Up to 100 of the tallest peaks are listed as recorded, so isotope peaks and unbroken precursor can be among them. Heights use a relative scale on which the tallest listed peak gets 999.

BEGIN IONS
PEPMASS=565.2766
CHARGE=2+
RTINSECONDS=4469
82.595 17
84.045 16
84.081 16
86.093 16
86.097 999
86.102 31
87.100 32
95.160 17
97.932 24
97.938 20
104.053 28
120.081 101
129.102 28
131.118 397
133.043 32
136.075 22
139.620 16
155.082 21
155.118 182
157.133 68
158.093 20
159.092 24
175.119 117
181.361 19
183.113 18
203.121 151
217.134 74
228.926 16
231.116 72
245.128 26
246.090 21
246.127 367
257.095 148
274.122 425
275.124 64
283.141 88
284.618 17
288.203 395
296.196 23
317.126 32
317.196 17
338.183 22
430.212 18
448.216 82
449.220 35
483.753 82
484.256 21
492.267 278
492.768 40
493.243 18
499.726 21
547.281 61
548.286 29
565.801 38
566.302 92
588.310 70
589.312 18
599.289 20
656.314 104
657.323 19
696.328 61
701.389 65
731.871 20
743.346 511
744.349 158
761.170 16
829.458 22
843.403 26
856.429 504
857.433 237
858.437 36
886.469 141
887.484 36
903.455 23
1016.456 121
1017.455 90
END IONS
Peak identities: 175.119 = y1; 338.183 = y2; 599.289 = y4; 656.314 = y5; 743.346 = y6; 856.429 = y7; 1016.456 = y8; 274.122 = b2; 158.093 = y1-17; 499.726 = y8-18^2+; 246.127 = a2; 86.097 = L/I immonium; 120.081 = F immonium; 133.043 = C(cam) immonium; 136.075 = Y immonium; 87.100 = L/I immonium isotope; 275.124 = b2 isotope; 657.323 = y5 isotope; 744.349 = y6 isotope; 857.433 = y7 isotope; 858.437 = y7 2nd isotope; 1017.455 = y8 isotope
Peptide matches: {"IC(+57.02)ISGNFYR": "99%"}
Intensity explained: 55%
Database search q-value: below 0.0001
Protein: Large ribosomal subunit protein uL13 (NEMVEDRAFT_v1g188032, A7SBZ8)
Organism: Nematostella vectensis
Precursor neutral mass: 1128.539 Da
Residues whose order the peaks leave open: N6-F7

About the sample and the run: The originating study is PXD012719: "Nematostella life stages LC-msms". The material is from Nematostella vectensis. Proteins were digested with trypsin. Acquisition details: instrument Q Exactive, fragmentation HCD.